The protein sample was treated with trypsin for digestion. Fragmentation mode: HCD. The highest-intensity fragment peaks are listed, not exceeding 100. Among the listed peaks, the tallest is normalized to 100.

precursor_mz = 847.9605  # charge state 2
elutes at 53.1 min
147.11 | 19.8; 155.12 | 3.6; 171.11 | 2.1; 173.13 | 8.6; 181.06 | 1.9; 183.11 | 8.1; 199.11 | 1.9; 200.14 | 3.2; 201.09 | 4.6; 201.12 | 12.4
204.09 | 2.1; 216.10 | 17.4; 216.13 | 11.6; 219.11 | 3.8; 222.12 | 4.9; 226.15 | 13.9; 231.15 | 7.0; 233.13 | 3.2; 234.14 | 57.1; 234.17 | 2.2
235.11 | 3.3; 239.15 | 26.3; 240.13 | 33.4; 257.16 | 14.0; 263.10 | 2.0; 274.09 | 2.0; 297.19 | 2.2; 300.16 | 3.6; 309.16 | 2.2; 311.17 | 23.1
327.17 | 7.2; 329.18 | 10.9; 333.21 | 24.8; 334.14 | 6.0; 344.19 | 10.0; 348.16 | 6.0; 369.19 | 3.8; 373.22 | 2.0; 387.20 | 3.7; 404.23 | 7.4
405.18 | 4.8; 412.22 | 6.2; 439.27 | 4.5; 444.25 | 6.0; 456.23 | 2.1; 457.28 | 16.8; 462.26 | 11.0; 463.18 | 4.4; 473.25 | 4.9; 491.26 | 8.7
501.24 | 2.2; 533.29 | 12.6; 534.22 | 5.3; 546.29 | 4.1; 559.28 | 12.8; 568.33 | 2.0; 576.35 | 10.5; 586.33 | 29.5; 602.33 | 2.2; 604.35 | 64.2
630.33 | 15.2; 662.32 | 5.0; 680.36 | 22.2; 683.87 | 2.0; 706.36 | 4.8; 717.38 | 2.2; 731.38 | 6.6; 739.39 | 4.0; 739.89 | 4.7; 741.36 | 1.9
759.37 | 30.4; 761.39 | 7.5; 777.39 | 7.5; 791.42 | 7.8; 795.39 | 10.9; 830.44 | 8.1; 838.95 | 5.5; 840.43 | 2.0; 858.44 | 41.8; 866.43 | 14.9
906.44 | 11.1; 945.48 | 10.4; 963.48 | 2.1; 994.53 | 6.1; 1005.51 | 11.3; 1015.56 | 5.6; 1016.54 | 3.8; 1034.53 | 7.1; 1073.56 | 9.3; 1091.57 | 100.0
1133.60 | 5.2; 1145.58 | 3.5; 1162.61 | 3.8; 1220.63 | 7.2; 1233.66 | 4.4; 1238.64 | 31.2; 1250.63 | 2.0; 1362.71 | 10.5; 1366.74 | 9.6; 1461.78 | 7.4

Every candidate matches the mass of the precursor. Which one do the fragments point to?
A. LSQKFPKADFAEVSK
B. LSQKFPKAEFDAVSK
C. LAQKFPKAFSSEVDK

A, LSQKFPKADFAEVSK. How many b and y ions does each candidate match? 23 for A, 19 for B and 3 for C.

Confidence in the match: 99%
Identified fragments:
- y1 +K, 147.11
- y2 +S, 234.14
- y3 +V, 333.21
- y4 +E, 462.26
- y5 +A, 533.29
- y6 +F, 680.36
- y7 +D, 795.39
- y8 +A, 866.43
- y9 +K, 994.53
- y10 +P, 1091.57
- y10^2+, 546.29
- y11 +F, 1238.64
- y12 +K, 1366.74
- y12^2+, 683.87
- y14^2+ +SQ, 791.42
- b2 +LS, 201.12
- b3 +Q, 329.18
- b4 +K, 457.28
- b5 +F, 604.35
- b9, 1015.56
- b11 +FA, 1233.66
- b12 +E, 1362.71
- b13 +V, 1461.78
- y2-H2O, 216.13
- y10-H2O, 1073.56
- y11-H2O, 1220.63
- y13-NH3^2+, 739.39
- b2-H2O, 183.11
- b3-H2O, 311.17
- b4-H2O, 439.27
- b5-H2O, 586.33
- a2, 173.13
- a5, 576.35
- precursor-H2O^2+, 838.95
- internal-KA, 200.14
- internal-AE, 201.09
- internal-SQ, 216.10
- internal-FA, 219.11
- internal-PK, 226.15
- internal-DF-CO, 235.11
- internal-QK, 257.16
- internal-DF, 263.10
- internal-PKA, 297.19
- internal-AEV, 300.16
- internal-ADF, 334.14
- internal-SQK, 344.19
- internal-FAE, 348.16
- internal-KFP, 373.22
- internal-QKF, 404.23
- internal-ADFA, 405.18
- internal-PKAD, 412.22
- internal-DFAE, 463.18
- internal-SQKF, 491.26
- internal-PKADF, 559.28
- internal-PKADFA, 630.33
- y13-NH3^2+ isotope, 739.89